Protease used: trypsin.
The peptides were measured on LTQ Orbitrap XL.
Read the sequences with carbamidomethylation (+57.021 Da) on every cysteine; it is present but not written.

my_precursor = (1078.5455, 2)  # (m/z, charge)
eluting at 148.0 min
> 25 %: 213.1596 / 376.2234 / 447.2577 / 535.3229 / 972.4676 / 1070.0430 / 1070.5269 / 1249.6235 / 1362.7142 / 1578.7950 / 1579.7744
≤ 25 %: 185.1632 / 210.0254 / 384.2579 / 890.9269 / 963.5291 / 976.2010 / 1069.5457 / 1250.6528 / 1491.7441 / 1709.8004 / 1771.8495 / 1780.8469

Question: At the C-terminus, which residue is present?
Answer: The residue is lysine (K).

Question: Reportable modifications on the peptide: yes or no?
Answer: No modification to report.

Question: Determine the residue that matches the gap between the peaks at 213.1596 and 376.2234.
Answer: The separation is 163.0638, consistent with tyrosine (Y) at residue mass 163.0633.

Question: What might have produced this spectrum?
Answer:
- VLYAMSELGNDWNKPYKK (prob. 0.99)

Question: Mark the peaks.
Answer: 185.1632 a(2); 213.1596 b(2); 376.2234 b(3); 447.2577 b(4); 535.3229 y(4); 890.9269 y(15)++; 963.5291 y(7); 972.4676 y(16)++; 1069.5457 prec-H2O++; 1070.0430 prec-NH3++; 1249.6235 y(10); 1362.7142 y(11); 1491.7441 y(12); 1578.7950 y(13); 1709.8004 y(14); 1780.8469 y(15)

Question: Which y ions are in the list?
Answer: y4, y7, y10, y11, y12, y13, y14, y15 and y16.

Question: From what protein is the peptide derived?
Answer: DNA gyrase subunit A (gyrA, Q88M08), residues 48 to 65.

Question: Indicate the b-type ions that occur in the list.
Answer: b2, b3 and b4.